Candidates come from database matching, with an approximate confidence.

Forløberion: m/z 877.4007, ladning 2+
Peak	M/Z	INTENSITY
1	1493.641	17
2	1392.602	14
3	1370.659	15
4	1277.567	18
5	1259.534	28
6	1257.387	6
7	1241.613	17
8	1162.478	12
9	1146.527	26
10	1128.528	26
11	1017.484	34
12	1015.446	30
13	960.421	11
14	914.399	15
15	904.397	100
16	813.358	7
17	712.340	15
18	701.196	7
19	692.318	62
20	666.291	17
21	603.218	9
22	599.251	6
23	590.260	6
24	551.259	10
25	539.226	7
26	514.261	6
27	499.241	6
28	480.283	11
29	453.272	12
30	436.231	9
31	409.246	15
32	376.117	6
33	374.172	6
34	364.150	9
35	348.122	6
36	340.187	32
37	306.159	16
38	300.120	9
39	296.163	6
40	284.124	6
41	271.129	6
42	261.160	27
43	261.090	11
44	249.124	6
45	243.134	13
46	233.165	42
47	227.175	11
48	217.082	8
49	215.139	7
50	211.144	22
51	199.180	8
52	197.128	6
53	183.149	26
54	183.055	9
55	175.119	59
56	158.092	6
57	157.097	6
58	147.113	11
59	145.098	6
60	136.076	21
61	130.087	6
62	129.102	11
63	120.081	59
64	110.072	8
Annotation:
- 175.119: y1 +R
- 306.159: y2 +M
- 692.318: y5 +AWE
- 904.397: y7 +PD
- 1017.484: y8 +L
- 1146.527: y9 +E
- 1277.567: y10 +M
- 1392.602: y11 +D
- 1493.641: y12 +T
- 261.160: b2 +LF
- 158.092: y1-NH3
- 590.260: b5-H2O
- 233.165: a2
- 183.149: internal LP-CO
- 211.144: internal LP
- 215.139: internal EL-CO
- 217.082: internal TD
- 243.134: internal EL
- 249.124: internal FT
- 261.090: internal ME
- 284.124: internal PDA
- 340.187: internal ELP
- 348.122: internal TDM
- 364.150: internal FTD
- 374.172: internal MEL
- 376.117: internal DME
- 599.251: internal PDAWE
- 120.081: Imm-F
Matches:
* LFTDMELPDAWEMR (confidence 99%)
Theoretical neutral mass: 1752.7851 Da
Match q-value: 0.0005
Measured neutral mass: 1752.787 Da

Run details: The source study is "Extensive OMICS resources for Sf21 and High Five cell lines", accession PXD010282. Organisms in this study: Spodoptera frugiperda and Trichoplusia ni. Conditions of this sample: strain: Sf21; material: cells; extract: tryptic peptides, high pH reversed-phase prefractionated; method: MaxQuant Andromeda peak list, HCD FTMS. Protein digestion was performed with trypsin. Peaks come from MaxQuant's processed lists, in which most multiply charged fragments are given as 1+.